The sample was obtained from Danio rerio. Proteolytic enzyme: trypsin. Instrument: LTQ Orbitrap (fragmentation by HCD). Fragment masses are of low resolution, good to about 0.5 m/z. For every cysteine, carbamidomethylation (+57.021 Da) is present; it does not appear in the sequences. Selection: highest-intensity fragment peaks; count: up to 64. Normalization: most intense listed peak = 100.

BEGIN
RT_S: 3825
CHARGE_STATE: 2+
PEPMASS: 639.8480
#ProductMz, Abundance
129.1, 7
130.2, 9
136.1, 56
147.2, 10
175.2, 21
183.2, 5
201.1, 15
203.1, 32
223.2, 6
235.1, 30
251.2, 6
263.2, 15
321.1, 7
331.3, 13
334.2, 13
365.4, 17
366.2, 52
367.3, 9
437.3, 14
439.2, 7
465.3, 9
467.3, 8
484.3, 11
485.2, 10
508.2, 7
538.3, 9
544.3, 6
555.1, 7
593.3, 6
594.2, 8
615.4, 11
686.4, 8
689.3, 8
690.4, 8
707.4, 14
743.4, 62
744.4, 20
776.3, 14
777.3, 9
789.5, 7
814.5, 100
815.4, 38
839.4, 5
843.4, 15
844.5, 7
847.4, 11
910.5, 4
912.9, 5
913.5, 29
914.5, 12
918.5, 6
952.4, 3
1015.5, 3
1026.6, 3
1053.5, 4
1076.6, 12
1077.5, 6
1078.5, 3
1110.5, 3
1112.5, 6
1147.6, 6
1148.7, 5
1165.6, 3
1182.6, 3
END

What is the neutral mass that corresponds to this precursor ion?
Neutral mass = 2 × (m/z − 1.00728) = 1277.681 Da.

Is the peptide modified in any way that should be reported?
None.

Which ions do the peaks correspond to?
129.1 y1-H2O, 130.2 y1-NH3, 136.1 imm Y, 147.2 y1, 175.2 a2, 203.1 b2, 331.3 y3, 366.2 b3, 367.3 b3 13C, 437.3 a4, 465.3 b4, 508.2 a5, 544.3 y5, 593.3 b6, 615.4 y6, 686.4 y7, 707.4 a8, 743.4 y8, 744.4 y8 13C, 814.5 y9, 815.4 y9 13C, 913.5 y10, 914.5 y10 13C, 1076.6 y11, 1077.5 y11 13C, 1147.6 y12, 1148.7 y12 13C

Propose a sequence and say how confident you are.
1. MAYVAGAANVAIK | 99%

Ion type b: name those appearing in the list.
b2, b3, b4 and b6.

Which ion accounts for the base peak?
Identity of m/z 814.5: y9 - the last 9 residues (AGAANVAIK), charge 1+.

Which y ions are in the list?
y1, y3, y5, y6, y7, y8, y9, y10, y11 and y12.

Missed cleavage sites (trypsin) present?
Missed cleavages: none.